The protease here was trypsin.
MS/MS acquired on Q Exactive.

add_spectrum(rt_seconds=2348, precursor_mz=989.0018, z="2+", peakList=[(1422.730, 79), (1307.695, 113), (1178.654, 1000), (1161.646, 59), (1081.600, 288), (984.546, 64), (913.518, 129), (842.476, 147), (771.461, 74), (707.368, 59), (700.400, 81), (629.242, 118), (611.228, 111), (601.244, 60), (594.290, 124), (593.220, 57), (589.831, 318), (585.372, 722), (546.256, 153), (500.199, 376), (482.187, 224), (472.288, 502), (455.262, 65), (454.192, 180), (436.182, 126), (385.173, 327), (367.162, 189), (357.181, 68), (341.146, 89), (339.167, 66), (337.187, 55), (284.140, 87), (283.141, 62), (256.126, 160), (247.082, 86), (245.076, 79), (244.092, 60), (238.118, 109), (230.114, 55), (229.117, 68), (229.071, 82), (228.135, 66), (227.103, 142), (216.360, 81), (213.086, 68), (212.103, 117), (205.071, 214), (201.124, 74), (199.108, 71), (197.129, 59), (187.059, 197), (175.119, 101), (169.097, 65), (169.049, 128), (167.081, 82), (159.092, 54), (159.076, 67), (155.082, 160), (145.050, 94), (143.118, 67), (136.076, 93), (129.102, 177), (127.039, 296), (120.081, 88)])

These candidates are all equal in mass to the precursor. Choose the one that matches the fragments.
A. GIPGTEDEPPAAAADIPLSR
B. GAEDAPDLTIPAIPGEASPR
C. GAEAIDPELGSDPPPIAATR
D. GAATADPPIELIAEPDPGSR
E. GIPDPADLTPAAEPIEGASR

Answer: A (GIPGTEDEPPAAAADIPLSR).

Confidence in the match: very strong
Fragment assignments: 143.118 a2+, 175.119 y1+, 337.187 int PPAA, 385.173 int PGTE, 455.262 y4-NH3+, 472.288 y4+, 500.199 int PGTED, 585.372 y5+, 589.831 y12++, 629.242 int PGTEDE, 700.400 y6+, 842.476 y8+, 913.518 y9+, 984.546 y10+, 1081.600 y11+, 1178.654 y12+, 1307.695 y13+, 1422.730 y14+